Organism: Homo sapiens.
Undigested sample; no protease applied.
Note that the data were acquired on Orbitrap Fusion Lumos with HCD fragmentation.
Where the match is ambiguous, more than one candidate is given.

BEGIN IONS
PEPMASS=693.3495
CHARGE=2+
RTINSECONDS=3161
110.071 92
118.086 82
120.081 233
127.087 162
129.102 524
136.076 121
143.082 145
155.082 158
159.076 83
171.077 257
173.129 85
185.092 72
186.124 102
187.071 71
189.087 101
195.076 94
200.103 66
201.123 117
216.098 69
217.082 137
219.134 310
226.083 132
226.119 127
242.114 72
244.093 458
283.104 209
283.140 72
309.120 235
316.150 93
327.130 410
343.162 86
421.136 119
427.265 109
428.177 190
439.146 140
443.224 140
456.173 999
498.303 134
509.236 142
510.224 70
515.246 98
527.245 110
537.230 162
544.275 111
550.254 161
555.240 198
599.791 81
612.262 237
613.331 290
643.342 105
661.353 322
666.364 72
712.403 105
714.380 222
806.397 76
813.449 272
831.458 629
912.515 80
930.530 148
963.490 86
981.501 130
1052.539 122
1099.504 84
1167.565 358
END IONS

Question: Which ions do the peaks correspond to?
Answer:
| m/z | ion |
|---|---|
| 118.086 | y1 |
| 159.076 | internal-AD-CO |
| 185.092 | a2 |
| 187.071 | internal-AD |
| 189.087 | internal-DT-CO |
| 195.076 | b2-H2O |
| 200.103 | internal-QA |
| 201.123 | y2-H2O |
| 216.098 | internal-TN |
| 217.082 | internal-DT |
| 219.134 | y2 |
| 226.083 | internal-NE-H2O |
| 244.093 | internal-NE |
| 309.120 | b3-H2O |
| 316.150 | y3-H2O |
| 327.130 | b3 |
| 343.162 | internal-NEV |
| 427.265 | internal-GLKQ |
| 428.177 | a4 |
| 439.146 | b4-NH3 |
| 443.224 | internal-KQAD |
| 456.173 | b4 |
| 515.246 | y5-H2O |
| 527.245 | a5 |
| 537.230 | b5-H2O |
| 555.240 | b5 |
| 612.262 | b6 |
| 643.342 | y6-H2O |
| 661.353 | y6 |
| 813.449 | y8-H2O |
| 831.458 | y8 |
| 912.515 | y9-H2O |
| 930.530 | y9 |
| 963.490 | b9-H2O |
| 981.501 | b9 |
| 1052.539 | b10 |
| 1167.565 | b11 |

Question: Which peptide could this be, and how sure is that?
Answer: [-17.0265]-QTNEVGLKQADTV
Confidence in the match: 99%